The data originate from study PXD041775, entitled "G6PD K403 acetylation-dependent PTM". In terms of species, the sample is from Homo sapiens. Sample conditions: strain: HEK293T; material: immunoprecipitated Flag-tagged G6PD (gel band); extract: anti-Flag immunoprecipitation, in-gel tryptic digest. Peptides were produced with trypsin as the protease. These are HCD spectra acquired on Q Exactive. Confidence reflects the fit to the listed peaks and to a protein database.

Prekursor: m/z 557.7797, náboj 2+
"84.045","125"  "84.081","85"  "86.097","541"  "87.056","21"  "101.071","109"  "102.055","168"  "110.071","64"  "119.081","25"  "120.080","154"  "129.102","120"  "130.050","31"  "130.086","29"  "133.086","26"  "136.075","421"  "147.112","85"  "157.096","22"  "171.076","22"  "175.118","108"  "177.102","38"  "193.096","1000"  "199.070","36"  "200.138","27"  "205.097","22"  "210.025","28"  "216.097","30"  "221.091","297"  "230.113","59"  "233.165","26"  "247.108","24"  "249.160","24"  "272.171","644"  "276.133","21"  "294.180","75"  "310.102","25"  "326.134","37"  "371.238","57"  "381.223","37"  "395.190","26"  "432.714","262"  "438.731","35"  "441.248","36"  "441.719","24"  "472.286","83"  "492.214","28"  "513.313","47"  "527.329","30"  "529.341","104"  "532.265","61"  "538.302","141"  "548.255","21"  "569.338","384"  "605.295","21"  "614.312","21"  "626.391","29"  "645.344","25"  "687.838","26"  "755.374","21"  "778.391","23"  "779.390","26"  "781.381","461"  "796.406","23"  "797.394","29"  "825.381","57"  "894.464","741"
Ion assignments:
m/z 175.118: y1
m/z 272.171: y2
m/z 371.238: y3
m/z 472.286: y4
m/z 569.338: y5
m/z 781.381: y7
m/z 894.464: y8
m/z 221.091: b2
m/z 438.731: y8-18^2+
m/z 825.381: b8-18
m/z 193.096: a2
m/z 310.102: int(D(-h2o)DP)
m/z 326.134: int(LD(-h2o)D)
m/z 86.097: imm L/I
m/z 136.075: imm Y
Candidate: GYLD(-h2o)DPTVPR
ID confidence: 45%
Next best: GYLDD(-h2o)PTVPR (45%)
Protein: Glucose-6-phosphate 1-dehydrogenase (G6PD, P11413)
Taxon: Homo sapiens